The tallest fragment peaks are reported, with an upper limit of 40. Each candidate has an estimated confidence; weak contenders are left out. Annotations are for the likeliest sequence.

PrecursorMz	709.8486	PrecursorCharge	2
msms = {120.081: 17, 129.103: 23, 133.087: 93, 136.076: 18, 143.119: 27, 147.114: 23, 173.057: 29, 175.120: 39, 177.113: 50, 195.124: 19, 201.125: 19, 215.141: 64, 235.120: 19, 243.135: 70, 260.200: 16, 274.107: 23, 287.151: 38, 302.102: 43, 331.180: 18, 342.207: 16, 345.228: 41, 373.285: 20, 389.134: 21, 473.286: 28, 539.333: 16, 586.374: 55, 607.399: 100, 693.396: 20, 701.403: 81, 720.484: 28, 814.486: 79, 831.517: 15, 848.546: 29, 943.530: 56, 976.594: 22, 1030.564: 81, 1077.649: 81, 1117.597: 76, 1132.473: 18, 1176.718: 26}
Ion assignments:
  175.120 y1
  345.228 y3
  473.286 y4
  586.374 y5
  701.403 y6
  814.486 y7
  943.530 y8
  1030.564 y9
  1117.597 y10
  173.057 b2
  302.102 b3
  389.134 b4
  274.107 a3
  215.141 EL-28 internal
  243.135 EL internal
  342.207 LDL internal
Interpretation: N[Deamidated]GESSELDLQGIR - 0.98
Modifications: deamidation on N1 | Source protein: Protein canopy homolog 2 (CNPY2, Q9Y2B0) | Protein positions: 112-124 | Measured neutral mass: 1417.683 Da | Residues the ladder does not order: N1-G2, G11-I12

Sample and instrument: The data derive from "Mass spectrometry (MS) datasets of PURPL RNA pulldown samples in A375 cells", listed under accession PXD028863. The biological source of the sample is Homo sapiens. The sample: strain: A375; material: cell lysate; treatment: RNA pulldown bait EGFP RNA (control); extract: RNA pulldown, in-gel trypsin digest. The proteins were cleaved with trypsin. Instrument = Orbitrap Fusion; fragmentation = HCD.